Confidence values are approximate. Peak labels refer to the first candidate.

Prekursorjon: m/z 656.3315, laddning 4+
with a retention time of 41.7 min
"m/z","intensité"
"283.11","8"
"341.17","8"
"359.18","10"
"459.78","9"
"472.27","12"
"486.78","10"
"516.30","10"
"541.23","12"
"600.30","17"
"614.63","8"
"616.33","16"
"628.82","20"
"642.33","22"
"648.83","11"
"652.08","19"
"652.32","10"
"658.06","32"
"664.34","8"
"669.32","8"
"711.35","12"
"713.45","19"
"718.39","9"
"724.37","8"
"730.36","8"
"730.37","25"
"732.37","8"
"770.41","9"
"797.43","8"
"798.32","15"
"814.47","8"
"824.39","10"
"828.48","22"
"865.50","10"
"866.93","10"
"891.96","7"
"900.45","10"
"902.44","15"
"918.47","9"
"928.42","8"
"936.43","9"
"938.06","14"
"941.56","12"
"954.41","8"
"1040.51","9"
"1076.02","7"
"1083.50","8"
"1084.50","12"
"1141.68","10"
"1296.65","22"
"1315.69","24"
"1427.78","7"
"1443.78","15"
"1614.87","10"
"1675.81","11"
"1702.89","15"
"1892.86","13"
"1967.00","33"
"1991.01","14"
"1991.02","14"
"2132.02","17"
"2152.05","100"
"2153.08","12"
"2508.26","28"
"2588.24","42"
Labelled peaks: 472.27 y4; 616.33 y6; 730.37 y7; 1315.69 y12; 1443.78 y13; 1991.01 y18; 664.34 y18(3+); 2508.26 y22; 359.18 b3; 1076.02 b19(2+); 1702.89 y15-NH3; 341.17 b3-H2O; 652.08 prec-NH3(4+); 652.32 prec-NH3(4+)+i
Proposed sequence: NPFIC(cam)GVDEFKTQDKLNGSPDLK
Assignment confidence: 90%
Modifications: carbamidomethylation on C5
Theoretical neutral mass: 2621.2796 Da
Mass error: +6.6 ppm
Intensity explained: 22%
Bonds covered: 8 of 22
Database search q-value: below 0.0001
Neutral mass: 2621.297 Da

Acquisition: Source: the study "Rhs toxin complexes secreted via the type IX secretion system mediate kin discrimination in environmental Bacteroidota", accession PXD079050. In terms of species, the sample is from Chryseobacterium nematophagum. Sample details: material: culture supernatant (secreted proteins); genotype: wild type; time: overnight culture; extract: TCA precipitation. The digest was prepared with trypsin. The instrument was timsTOF HT.